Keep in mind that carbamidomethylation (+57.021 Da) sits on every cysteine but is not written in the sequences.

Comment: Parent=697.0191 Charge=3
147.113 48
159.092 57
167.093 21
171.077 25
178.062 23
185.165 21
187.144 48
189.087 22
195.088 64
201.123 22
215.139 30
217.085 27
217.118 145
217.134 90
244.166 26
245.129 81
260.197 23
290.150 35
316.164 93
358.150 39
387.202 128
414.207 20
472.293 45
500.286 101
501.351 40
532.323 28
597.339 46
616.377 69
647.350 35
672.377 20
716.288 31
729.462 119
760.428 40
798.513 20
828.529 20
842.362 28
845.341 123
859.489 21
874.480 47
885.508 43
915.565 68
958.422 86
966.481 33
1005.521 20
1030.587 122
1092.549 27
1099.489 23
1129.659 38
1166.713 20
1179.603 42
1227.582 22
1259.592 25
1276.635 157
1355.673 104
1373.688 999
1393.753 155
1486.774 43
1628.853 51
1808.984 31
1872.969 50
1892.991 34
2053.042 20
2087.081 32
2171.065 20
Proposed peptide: TDPFAALPPSSMNLDAWKK (99%)
PTMs: none; Elemental formula: C95H145N23O28S; Matched intensity: 56%; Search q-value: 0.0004; From protein: Elongation factor 1-gamma (NEMVEDRAFT_v1g178546, A7RIW1); Protein positions: 263-281; Taxon: Nematostella vectensis; Precursor neutral mass: 2088.035 Da
Fragment assignments: 1373.688 y12; 1276.635 y11; 387.202 internal-PFAA; 1355.673 y12-H2O; 500.286 internal-PFAAL; 316.164 internal-PFA; 217.134 internal-PF-CO; 245.129 internal-PF; 159.092 imm(W); 1628.853 y15; 1872.969 y17; 147.113 y1; 874.480 y7; 597.339 internal-PFAALP; 1486.774 y13; 760.428 y6; 647.350 y5; 290.150 internal-FAA; 532.323 y4; 1092.549 y9; 217.085 b2; 189.087 a2; 1005.521 y8

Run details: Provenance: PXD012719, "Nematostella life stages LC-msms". Derived from Nematostella vectensis. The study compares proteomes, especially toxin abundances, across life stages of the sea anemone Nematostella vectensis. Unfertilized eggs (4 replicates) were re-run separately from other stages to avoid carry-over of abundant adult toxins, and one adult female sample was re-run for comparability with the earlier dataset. The digesting enzyme was trypsin. Run on Q Exactive. Fragment m/z values are singly charged equivalents where a charge could be assigned, and as recorded otherwise.